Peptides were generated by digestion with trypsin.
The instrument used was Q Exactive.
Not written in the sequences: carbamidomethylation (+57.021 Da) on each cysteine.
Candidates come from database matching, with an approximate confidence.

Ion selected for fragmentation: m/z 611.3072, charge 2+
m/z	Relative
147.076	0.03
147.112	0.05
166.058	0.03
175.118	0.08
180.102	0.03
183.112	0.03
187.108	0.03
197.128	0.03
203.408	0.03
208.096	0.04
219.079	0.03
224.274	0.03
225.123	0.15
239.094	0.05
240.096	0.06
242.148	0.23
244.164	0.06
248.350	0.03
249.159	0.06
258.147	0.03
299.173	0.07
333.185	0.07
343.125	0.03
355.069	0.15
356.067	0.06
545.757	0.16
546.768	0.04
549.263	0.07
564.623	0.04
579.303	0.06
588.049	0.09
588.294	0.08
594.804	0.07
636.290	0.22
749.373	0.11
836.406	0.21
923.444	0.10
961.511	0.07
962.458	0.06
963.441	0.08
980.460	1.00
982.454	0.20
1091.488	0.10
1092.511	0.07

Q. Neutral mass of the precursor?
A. By the relation M = (m/z − 1.00728) × 2, M is 1220.600 Da.

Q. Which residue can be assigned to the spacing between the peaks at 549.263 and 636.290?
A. Gap of 87.027 observed, consistent with residue mass 87.032 for serine (S).

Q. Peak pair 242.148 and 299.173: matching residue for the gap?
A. The step is 57.025; glycine (G) has residue mass 57.021 and matches it.

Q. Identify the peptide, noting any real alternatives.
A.
#1 LQGSSLSSESAR [secure, 99%]

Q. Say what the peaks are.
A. 175.118 (y1), 225.123 (b2-NH3), 242.148 (b2), 299.173 (b3), 333.185 (y3), 545.757 (y11-H2O^2+), 549.263 (y5), 636.290 (y6), 749.373 (y7), 836.406 (y8), 923.444 (y9), 962.458 (y10-H2O), 963.441 (y10-NH3), 980.460 (y10), 1091.488 (y11-NH3)